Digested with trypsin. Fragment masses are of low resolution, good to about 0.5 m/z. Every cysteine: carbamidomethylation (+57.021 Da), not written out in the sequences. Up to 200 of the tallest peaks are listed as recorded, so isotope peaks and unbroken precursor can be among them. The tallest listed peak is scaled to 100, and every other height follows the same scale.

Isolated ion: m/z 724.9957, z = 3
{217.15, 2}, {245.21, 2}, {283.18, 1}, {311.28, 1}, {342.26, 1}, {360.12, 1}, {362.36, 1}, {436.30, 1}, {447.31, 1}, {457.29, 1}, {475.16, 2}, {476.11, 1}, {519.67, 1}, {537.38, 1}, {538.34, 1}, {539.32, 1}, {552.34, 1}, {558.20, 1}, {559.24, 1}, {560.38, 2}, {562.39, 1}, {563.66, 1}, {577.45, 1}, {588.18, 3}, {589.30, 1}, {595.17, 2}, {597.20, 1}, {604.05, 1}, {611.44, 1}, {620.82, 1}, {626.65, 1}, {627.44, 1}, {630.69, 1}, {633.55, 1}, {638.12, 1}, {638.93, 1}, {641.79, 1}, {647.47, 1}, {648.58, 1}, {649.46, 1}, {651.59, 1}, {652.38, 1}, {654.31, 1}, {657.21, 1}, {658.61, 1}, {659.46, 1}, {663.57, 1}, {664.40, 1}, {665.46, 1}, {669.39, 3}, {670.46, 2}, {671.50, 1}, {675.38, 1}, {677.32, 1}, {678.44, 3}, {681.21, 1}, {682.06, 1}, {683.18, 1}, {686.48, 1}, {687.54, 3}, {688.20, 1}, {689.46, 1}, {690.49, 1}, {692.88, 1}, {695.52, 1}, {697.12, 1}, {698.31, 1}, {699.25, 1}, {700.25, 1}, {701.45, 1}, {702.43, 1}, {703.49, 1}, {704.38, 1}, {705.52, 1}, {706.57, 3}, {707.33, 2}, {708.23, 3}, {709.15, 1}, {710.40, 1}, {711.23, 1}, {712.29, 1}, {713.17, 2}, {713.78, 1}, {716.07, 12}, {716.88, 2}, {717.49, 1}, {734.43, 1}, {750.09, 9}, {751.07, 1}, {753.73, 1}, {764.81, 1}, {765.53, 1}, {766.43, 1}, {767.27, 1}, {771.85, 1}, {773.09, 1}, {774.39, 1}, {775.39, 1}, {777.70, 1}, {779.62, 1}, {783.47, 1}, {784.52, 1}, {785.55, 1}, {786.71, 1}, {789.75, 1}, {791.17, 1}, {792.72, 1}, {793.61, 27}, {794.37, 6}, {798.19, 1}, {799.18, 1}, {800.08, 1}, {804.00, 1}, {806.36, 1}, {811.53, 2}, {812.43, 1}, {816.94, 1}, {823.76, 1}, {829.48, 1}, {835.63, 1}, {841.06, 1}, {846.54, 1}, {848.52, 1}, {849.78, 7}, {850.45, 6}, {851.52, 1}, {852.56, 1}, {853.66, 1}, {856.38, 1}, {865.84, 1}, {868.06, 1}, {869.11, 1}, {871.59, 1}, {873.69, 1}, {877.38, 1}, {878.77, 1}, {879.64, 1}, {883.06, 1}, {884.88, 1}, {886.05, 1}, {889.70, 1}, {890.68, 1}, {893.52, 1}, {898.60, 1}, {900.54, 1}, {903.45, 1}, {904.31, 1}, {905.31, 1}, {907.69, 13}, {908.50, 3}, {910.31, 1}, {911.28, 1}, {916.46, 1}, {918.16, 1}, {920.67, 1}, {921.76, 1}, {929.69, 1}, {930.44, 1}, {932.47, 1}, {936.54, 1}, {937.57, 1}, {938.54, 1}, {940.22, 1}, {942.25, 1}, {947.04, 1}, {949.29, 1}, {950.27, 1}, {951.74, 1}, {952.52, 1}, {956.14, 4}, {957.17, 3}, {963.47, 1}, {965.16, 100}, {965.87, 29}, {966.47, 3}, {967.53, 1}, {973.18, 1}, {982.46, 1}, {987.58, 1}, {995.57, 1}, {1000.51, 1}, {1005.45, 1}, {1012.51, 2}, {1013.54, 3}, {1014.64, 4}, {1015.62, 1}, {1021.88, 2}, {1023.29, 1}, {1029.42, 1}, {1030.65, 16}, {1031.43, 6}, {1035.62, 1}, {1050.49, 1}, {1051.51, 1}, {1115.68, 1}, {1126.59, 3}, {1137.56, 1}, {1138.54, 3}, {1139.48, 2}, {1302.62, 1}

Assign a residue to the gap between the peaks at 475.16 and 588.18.
For a gap of 113.02, the match is leucine or isoleucine (L/I), with residue mass 113.08.

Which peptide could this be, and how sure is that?
- IMDDLSSDCQHYIWVYK: 99%

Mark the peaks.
{"965.16": "y15++", "793.61": "y12++", "1030.65": "y16++", "907.69": "y14++", "750.09": "y11++", "849.78": "y13++", "956.14": "y15-H2O++", "708.23": "y5", "706.57": "y10++", "588.18": "b5", "687.54": "y16+++", "475.16": "b4", "709.15": "y5 13C", "476.11": "b4 13C", "589.30": "b5 13C"}